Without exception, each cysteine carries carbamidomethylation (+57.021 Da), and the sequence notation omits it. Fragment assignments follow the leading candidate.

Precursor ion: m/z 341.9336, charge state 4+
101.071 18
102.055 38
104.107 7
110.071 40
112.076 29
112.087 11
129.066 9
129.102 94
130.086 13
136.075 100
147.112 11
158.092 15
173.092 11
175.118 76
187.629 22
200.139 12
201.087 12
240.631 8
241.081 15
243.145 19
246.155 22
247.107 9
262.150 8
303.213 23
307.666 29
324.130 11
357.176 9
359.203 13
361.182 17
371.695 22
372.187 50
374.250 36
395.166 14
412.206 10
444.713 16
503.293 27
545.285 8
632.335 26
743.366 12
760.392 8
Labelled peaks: 175.118 is y1 +R | 303.213 is y2 +K | 374.250 is y3 +A | 187.629 is y3(2+) | 503.293 is y4 +E | 632.335 is y5 +E | 760.392 is y6 +Q | 158.092 is y1-NH3 | 243.145 is y4-H2O(2+) | 307.666 is y5-H2O(2+) | 743.366 is y6-NH3 | 371.695 is y6-H2O(2+) | 372.187 is y6-NH3(2+) | 173.092 is int AE-CO | 200.139 is int KA | 201.087 is int AE | 101.071 is immonium Q | 102.055 is immonium E | 112.087 is immonium R-NH3 | 136.075 is immonium Y
Assignment: LKAEYQEEAKR
How sure: near certain
Also possible: -
Mods: none
Elemental formula: C59H97N17O20
Mass error: -3.1 ppm
Share of listed intensity explained: 61%
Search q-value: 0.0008
Neutral mass: 1363.705 Da

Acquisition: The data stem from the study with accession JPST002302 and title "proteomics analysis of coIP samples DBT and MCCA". The sample originates from Mus musculus. Sample conditions: treatment: anti-MCCA antibody pull-down. Protein digestion was performed with trypsin. How were the spectra acquired? On Q Exactive, using HCD.